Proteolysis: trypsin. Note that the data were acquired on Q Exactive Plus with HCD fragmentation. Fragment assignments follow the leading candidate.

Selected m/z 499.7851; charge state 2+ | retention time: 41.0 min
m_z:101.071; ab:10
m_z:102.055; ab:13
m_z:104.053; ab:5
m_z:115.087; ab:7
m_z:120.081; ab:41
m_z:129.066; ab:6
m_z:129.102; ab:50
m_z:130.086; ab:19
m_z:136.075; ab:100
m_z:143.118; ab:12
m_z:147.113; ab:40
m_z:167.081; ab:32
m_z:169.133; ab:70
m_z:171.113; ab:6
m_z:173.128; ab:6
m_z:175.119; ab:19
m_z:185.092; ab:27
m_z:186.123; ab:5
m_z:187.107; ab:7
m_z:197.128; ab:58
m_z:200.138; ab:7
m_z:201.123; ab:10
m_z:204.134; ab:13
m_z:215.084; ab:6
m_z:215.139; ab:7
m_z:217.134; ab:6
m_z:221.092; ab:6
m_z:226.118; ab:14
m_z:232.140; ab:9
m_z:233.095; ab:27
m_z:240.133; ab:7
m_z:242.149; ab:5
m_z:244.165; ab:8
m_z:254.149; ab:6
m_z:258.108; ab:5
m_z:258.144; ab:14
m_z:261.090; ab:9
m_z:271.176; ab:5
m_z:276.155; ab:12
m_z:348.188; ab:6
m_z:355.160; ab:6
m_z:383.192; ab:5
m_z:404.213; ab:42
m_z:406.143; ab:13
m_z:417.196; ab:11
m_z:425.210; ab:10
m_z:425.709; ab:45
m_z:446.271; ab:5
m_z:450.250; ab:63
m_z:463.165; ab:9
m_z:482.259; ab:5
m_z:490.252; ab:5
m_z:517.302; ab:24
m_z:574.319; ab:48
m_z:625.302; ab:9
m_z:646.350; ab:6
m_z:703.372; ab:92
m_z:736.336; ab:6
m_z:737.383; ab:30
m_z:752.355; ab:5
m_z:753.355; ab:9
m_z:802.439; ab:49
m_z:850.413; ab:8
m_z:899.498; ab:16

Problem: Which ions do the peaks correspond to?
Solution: {"E immonium": 102.055, "a2": 169.133, "y1": 175.119, "b2": 197.128, "y2": 232.140, "int PVG": 254.149, "int GEA": 258.108, "int PVGE": 383.192, "y4": 446.271, "y9^2+": 450.250, "b5": 482.259, "y6": 646.350, "y7": 703.372, "y8": 802.439, "y9": 899.498}

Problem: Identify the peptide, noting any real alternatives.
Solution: VPVGEATLGR
Estimated confidence: 99%

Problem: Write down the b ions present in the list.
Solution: b2 and b5.

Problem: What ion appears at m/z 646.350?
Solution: What appears at m/z 646.350 is y6, namely the last 6 residues (EATLGR), charge 1+.